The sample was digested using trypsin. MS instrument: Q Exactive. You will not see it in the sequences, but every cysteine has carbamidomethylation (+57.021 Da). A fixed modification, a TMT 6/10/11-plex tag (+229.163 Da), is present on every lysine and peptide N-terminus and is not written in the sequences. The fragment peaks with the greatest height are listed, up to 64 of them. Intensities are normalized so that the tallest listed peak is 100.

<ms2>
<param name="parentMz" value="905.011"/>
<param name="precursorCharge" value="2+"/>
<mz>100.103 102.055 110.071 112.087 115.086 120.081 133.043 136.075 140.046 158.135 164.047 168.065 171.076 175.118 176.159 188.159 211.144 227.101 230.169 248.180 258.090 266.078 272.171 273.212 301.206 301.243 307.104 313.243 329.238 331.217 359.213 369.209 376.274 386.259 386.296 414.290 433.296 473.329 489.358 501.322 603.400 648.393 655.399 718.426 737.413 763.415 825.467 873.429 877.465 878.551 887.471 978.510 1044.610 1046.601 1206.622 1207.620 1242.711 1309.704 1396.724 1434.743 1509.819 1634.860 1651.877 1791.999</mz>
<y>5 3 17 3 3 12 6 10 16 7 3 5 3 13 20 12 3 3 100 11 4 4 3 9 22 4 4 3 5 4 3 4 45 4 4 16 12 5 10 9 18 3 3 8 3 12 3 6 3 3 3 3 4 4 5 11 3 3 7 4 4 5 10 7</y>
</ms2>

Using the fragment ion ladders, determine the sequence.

The 2+ precursor at m/z 905.011 corresponds to a neutral mass of 1808.007 Da.

From a start of water plus a proton (19.018), the y ions read from the C-terminal end:
y1 376.274: +357.256 = K(+229.16)
y2 489.358: +113.084 = L/I
y3 603.400: +114.042 = N
y4 718.426: +115.026 = D
y? 1046.601: +328.175 = an unassigned stretch
Remainder from the last y ion to MH+: 762.41 = an unassigned stretch

Series: b; read from: N-terminus; start: a proton (1.007):
b1 301.206: +300.199 = A with the terminal +229.16
b2 414.290: +113.084 = L/I
b3 501.322: +87.032 = S
b4 648.393: +147.071 = F
b5 763.415: +115.022 = D
b6 877.465: +114.050 = N
b7 978.510: +101.045 = T
b9 1206.622: +228.112 = tentatively D + L/I, or E + V, or M + P, order unknown
Interval from the last b ion to the full peptide (MH+ less H2O): 584.38 = an unassigned stretch

Across the two ladders, b 978.510 to the complement of y 718.426: 113.09 = L/I

This spectrum was matched to ALSFDNTIDNIK, which has a computed mass of 1808.009 Da. The masses do not tell L from I, so that choice is not read from the ladders.

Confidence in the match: very high, 99%
Ion assignments: 120.08 [Imm-F]; 230.17 [intact tag]; 273.21 [a1]; 301.21 [b1]; 376.27 [y1]; 386.30 [a2]; 414.29 [b2]; 473.33 [a3]; 489.36 [y2]; 501.32 [b3]; 603.40 [y3]; 648.39 [b4]; 718.43 [y4]; 763.42 [b5]; 877.47 [b6]; 978.51 [b7]; 1046.60 [y7]; 1206.62 [b9]